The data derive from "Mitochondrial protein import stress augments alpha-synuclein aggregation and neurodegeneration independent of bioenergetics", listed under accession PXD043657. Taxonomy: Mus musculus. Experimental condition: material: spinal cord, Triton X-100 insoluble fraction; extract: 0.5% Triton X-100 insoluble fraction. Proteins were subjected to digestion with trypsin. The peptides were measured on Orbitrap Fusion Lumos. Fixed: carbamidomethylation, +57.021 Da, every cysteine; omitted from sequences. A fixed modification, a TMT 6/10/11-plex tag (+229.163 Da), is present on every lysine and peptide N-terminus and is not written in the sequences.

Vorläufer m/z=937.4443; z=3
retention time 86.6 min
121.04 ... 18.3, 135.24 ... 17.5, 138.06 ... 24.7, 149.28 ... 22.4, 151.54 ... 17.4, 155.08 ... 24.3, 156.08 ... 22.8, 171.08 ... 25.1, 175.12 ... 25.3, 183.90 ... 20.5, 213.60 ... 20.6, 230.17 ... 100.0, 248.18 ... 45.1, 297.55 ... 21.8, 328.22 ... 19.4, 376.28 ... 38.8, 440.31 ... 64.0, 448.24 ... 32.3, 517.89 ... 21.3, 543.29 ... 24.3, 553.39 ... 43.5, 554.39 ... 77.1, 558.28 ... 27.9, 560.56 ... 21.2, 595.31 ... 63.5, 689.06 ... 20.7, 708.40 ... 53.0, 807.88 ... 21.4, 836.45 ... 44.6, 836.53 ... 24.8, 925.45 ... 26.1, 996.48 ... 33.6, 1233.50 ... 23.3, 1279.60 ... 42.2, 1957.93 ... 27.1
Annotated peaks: 175.12 -> y1 +R; 543.29 -> y5; 448.24 -> b2 +SM; 595.31 -> b3 +F; 708.40 -> b4 +L; 836.45 -> b5 +Q; 925.45 -> y11-CH4SO; 996.48 -> y12-CH4SO; 1279.60 -> y15-CH4SO; 230.17 -> intact tag
Putative peptide: SMFLQM(ox)GTTAGPPGEAGGGAGM(ox)AEAPR
P(correct): 60%
Alternative assignments: something else 40%
Observed mass: 2809.311 Da